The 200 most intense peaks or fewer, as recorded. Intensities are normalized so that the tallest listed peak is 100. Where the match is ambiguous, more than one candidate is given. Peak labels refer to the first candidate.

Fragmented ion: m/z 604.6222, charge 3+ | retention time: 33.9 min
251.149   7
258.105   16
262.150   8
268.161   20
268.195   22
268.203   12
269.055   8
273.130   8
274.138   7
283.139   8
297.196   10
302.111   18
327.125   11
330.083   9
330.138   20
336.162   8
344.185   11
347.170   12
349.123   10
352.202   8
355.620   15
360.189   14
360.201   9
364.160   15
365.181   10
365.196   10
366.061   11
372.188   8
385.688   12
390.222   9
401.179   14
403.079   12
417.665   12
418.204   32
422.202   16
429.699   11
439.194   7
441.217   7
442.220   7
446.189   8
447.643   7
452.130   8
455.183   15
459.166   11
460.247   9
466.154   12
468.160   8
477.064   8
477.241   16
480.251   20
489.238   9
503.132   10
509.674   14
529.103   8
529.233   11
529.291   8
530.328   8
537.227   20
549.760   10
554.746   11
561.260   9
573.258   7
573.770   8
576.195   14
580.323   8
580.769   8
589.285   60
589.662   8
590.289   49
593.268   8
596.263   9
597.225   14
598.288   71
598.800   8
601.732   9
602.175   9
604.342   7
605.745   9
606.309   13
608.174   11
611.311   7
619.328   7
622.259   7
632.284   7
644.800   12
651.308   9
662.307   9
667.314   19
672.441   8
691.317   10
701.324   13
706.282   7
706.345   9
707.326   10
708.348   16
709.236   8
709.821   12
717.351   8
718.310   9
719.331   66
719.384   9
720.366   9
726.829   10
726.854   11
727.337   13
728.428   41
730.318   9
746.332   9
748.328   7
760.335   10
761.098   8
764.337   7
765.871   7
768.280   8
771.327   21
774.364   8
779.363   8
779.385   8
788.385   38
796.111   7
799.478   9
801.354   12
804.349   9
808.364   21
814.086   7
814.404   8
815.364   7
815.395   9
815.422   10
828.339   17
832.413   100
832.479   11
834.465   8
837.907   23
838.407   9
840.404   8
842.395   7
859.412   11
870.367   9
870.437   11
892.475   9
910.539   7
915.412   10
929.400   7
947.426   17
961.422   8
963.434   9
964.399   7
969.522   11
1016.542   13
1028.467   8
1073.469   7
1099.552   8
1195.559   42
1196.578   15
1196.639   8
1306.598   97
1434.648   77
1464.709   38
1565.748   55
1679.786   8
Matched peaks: 251.149 internal-HL, 330.138 y3-NH3, 347.170 y3, 360.201 b3, 364.160 internal-PEH, 401.179 y4-NH3, 418.204 y4, 477.241 internal-PEHL, 489.238 b4, 549.760 y10^2+, 573.258 y6-NH3, 589.285 y11-H2O^2+, 598.288 y11^2+, 662.307 b11^2+, 701.324 y7-H2O, 718.310 y13-NH3^2+, 719.331 y7, 726.829 y13^2+, 727.337 y13^2+ M+1, 774.364 y14-H2O^2+, 814.404 y8-H2O, 815.395 y8-NH3, 832.413 y8, 963.434 b8-NH3, 1195.559 y11, 1306.598 b11-NH3, 1434.648 y13-H2O, 1565.748 y14
Best candidate: M[Oxidation]VLEQPEHLETAADGR
Match probability: 99%
Runners-up: none in contention
PTMs: oxidation on M1; Theoretical neutral mass: 1810.8520 Da; Matched intensity: 35%; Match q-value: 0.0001; Observed mass: 1810.845 Da; Stretches of unproven order: M1-V2, E7-H8, E10-T11, D14-R16

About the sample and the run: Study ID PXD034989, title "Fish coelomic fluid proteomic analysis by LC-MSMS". Proteins were digested with trypsin. For these measurements the instrument was timsTOF Pro.